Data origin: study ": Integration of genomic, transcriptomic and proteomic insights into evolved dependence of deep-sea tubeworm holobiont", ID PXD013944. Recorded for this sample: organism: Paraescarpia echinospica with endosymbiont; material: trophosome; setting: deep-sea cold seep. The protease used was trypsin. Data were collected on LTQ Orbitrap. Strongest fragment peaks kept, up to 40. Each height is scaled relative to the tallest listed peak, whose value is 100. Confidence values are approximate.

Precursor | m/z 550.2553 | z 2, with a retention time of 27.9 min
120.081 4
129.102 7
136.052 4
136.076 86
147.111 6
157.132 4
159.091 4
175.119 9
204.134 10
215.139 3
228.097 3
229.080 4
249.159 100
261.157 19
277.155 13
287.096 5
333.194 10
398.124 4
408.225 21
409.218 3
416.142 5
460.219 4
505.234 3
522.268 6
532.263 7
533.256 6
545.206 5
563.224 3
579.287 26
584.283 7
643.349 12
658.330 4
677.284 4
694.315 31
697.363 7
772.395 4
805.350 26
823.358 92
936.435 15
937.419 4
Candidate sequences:
* YIEDGNFGGK | 99%
Modifications: none
Precursor mass error: -1.9 ppm
Intensity explained: 80%
Bonds covered: 9 of 9
Observed mass: 1098.496 Da
Residues the ladder does not order: none
Fragment assignments: 249.159 (a2) | 823.358 (y8) | 136.076 (Y immonium) | 694.315 (y7) | 579.287 (y6) | 805.350 (y8-H2O) | 408.225 (y4) | 261.157 (y3) | 936.435 (y9) | 277.155 (b2) | 204.134 (y2) | 129.102 (y1-H2O) | 522.268 (y5) | 147.111 (y1) | 416.142 (internal EDGN) | 120.081 (F immonium) | 677.284 (y7-NH3)